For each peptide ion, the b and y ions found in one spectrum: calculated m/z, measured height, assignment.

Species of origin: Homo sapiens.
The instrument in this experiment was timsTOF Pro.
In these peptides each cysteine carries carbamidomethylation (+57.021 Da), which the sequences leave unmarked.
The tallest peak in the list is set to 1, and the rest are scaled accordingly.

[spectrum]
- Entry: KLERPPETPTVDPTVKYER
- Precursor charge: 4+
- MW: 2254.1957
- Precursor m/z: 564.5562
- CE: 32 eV
peak_mz,rel_int,Annotation
298.16,0.29,y4^2
398.22,0.21,y6^2
446.75,0.47,y7^2
467.22,0.12,y3
476.27,0.57,b8^2
504.26,0.19,y8^2
524.79,0.19,b9^2
527.33,0.05,b4
553.80,0.48,y9^2
575.32,0.10,b10^2
595.32,0.96,y4
604.32,0.22,y10^2
624.38,0.17,b5
624.85,0.13,b11^2
652.85,0.25,y11^2
682.36,0.70,b12^2
694.39,1.00,y5
703.37,0.17,y12^2
721.44,0.05,b6
795.44,0.39,y6
816.42,0.12,y14^2
850.48,0.16,b7
864.94,0.11,y15^2
892.49,0.16,y7
951.53,0.25,b8
1007.52,0.21,y8
1106.58,0.15,y9
1207.63,0.05,y10
1363.72,0.23,b12

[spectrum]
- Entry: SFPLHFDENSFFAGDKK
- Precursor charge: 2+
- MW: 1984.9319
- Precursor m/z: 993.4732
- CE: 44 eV
peak_mz,rel_int,Annotation
275.21,0.94,y2
332.16,1.00,b3
390.23,0.29,y3
445.24,0.47,b4
447.26,0.53,y4
518.29,0.75,y5
582.30,0.97,b5
665.36,0.59,y6
729.37,0.69,b6
812.43,0.15,y7
844.40,0.11,b7
899.46,0.61,y8
973.44,0.64,b8
1013.51,0.30,y9
1087.48,0.45,b9
1142.55,0.56,y10
1174.52,0.77,b10
1321.58,0.31,b11
1404.64,0.26,y12
1541.70,0.31,y13

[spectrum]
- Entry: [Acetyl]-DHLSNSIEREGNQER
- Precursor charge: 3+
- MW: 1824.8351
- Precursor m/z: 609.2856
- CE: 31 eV
peak_mz,rel_int,Annotation
405.19,0.50,b7^2
509.24,0.49,y8^2
603.28,1.00,y5
609.26,0.09,b5
609.30,0.45,y10^2
709.83,0.62,y12^2
761.85,0.69,b13^2
809.38,0.21,b7
938.42,0.47,b8

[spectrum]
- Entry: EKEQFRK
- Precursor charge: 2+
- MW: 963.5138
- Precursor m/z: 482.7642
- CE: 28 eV
peak_mz,rel_int,Annotation
303.21,0.20,y2
387.19,0.61,b3
450.28,0.36,y3
515.25,0.31,b4
578.34,0.95,y4
707.38,1.00,y5
818.42,0.16,b6
835.48,0.44,y6

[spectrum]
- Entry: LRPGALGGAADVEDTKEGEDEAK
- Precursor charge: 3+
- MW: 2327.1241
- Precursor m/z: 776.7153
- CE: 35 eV
peak_mz,rel_int,Annotation
270.19,0.78,b2
304.70,0.68,b6^2
347.19,0.78,y3
397.24,0.81,b9^2
424.27,0.39,b4
432.76,0.36,b10^2
453.21,0.30,y8^2
462.22,0.53,y4
490.27,0.82,b11^2
503.74,0.86,y9^2
539.80,0.74,b12^2
561.25,0.56,y10^2
604.33,0.68,b13^2
608.39,0.39,b6
625.77,0.71,y11^2
648.28,0.38,y6
661.84,0.58,b14^2
665.41,0.44,b7
675.31,0.83,y12^2
712.36,0.43,b15^2
722.43,0.14,b8
732.82,0.38,y13^2
768.34,0.56,y14^2
777.33,0.84,y7
793.47,0.35,b9
840.93,0.13,b17^2
860.88,0.70,y17^2
864.51,0.52,b10
905.42,0.29,y8
979.53,1.00,b11
991.48,0.44,b20^2
1006.47,0.32,y9
1029.98,0.70,y21^2
1056.00,0.47,b21^2
1078.60,0.14,b12
1091.52,0.94,b22^2
1121.50,0.13,y10
1250.54,0.58,y11
1423.72,0.30,b15

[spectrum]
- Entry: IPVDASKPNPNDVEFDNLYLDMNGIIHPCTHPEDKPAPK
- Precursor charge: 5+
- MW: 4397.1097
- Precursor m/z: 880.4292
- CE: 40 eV
peak_mz,rel_int,Annotation
244.17,0.39,y2
310.21,0.33,b3
412.26,0.12,y4
441.24,0.35,y8^2
496.28,0.06,b5
510.28,0.42,b10^2
540.35,0.16,y5
560.29,0.23,y10^2
567.30,0.22,b11^2
583.31,0.30,b6
624.81,1.00,b12^2
674.35,0.59,b13^2
688.84,0.28,y12^2
711.40,0.21,b7
738.87,0.51,b14^2
757.36,0.41,y13^2
784.42,0.06,y7
812.40,0.51,b15^2
813.91,0.14,y14^2
869.92,0.35,b16^2
870.45,0.57,y15^2
881.47,0.41,y8
898.96,0.35,y16^2
922.50,0.32,b9
926.94,0.43,b17^2
955.98,0.39,y17^2
983.48,0.11,b18^2
1021.50,0.34,y18^2
1079.01,0.22,y19^2
1119.58,0.29,y10
1135.56,0.41,y20^2
1179.07,0.35,b21^2
1217.09,0.14,y21^2
1273.63,0.34,y22^2
1330.65,0.12,y23^2
1388.17,0.23,y24^2

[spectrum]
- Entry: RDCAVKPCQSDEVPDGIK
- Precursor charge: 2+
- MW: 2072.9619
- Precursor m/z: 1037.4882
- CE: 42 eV
peak_mz,rel_int,Annotation
272.14,1.00,b2
317.22,0.12,y3
432.17,0.11,b3
529.30,0.54,y5
602.27,0.30,b5
628.37,0.24,y6
730.37,0.67,b6
757.41,0.29,y7
1317.57,0.13,b11

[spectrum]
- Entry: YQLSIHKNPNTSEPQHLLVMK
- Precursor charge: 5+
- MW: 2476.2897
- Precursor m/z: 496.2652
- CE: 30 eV
peak_mz,rel_int,Annotation
278.15,0.63,y2
292.13,0.73,b2
370.73,0.63,y6^2
377.22,1.00,y3
483.28,0.12,y8^2
490.31,0.23,y4
603.39,0.14,y5
605.33,0.12,b5
648.84,0.72,b11^2
692.35,0.38,b12^2
740.45,0.43,y6
742.39,0.26,b6
747.39,0.29,y13^2
868.51,0.58,y7
965.56,0.80,y8
1094.60,0.13,y9

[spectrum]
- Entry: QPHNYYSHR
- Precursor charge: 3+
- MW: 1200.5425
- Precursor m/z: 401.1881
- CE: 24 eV
peak_mz,rel_int,Annotation
399.21,1.00,y3
402.18,0.28,b6^2
420.19,0.25,y6^2
477.22,0.06,b4
488.72,0.62,y7^2
562.27,0.36,y4
725.34,0.27,y5
839.38,0.28,y6

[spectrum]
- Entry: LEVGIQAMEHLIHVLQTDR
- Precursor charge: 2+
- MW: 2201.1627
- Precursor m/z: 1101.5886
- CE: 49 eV
peak_mz,rel_int,Annotation
290.15,0.60,y2
399.22,0.36,b4
512.31,0.45,b5
519.25,0.55,y4
632.34,0.23,y5
640.37,0.10,b6
711.40,0.66,b7
731.40,0.81,y6
868.46,1.00,y7
971.49,0.36,b9
981.55,0.38,y8
1094.63,0.52,y9
1108.55,0.24,b10
1221.63,0.33,b11
1231.69,0.43,y10
1334.71,0.61,b12
1360.73,0.65,y11

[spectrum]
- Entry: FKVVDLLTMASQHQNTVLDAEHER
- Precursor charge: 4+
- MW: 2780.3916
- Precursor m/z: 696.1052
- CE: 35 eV
peak_mz,rel_int,Annotation
570.26,0.46,y4
589.33,0.24,b5
592.29,0.49,y10^2
641.30,0.51,y5
656.32,1.00,y11^2
702.42,0.25,b6
724.85,0.66,y12^2
756.33,0.48,y6
815.50,0.11,b7
869.41,0.62,y7
933.43,0.61,y16^2
983.96,0.43,y17^2
1183.57,0.24,y10